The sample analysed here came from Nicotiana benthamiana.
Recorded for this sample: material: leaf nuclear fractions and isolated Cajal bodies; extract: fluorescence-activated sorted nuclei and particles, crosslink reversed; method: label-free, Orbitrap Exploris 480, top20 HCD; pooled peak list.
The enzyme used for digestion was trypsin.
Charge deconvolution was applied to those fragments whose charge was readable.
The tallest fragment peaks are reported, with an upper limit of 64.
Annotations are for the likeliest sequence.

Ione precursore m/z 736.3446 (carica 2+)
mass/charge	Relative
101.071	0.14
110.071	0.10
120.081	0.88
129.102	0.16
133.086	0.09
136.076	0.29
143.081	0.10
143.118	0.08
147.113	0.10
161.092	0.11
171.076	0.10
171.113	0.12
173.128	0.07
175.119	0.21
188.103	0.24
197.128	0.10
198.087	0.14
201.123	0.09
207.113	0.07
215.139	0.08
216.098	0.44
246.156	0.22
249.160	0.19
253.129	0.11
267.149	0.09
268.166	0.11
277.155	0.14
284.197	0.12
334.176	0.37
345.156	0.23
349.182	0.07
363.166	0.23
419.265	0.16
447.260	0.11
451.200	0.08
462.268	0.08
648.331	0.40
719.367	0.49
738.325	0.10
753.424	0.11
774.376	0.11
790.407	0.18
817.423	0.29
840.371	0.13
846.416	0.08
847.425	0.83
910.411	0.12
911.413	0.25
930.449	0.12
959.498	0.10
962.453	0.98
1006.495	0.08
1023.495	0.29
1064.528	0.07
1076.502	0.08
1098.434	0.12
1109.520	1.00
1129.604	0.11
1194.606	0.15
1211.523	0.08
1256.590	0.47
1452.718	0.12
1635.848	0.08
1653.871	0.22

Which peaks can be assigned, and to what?
175.119 y1 +R
349.182 y3 +SS
462.268 y4 +L
648.331 y6 +GE
719.367 y7 +A
790.407 y8 +A
847.425 y9 +G
962.453 y10 +D
1109.520 y11 +F
1256.590 y12 +F
216.098 b2 +NT
363.166 b3 +F
198.087 b2-18
345.156 b3-18
188.103 a2
143.081 int AA
173.128 int LS-28
201.123 int LS
120.081 imm(F)

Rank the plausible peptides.
* NTFFDGAAGELSSR (secure, 99%)

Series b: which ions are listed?
b2 and b3.

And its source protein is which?
Triphosphate tunel metalloenzyme 3-like (LOC104241962, A0A1U7Y7L3, Nicotiana sylvestris), residues 34 to 47; the same sequence is also encoded elsewhere (other genes: 1).

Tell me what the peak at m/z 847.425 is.
m/z 847.425 is y9: the last 9 residues (GAAGELSSR), charge 1+.

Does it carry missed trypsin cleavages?
Missed sites: 0.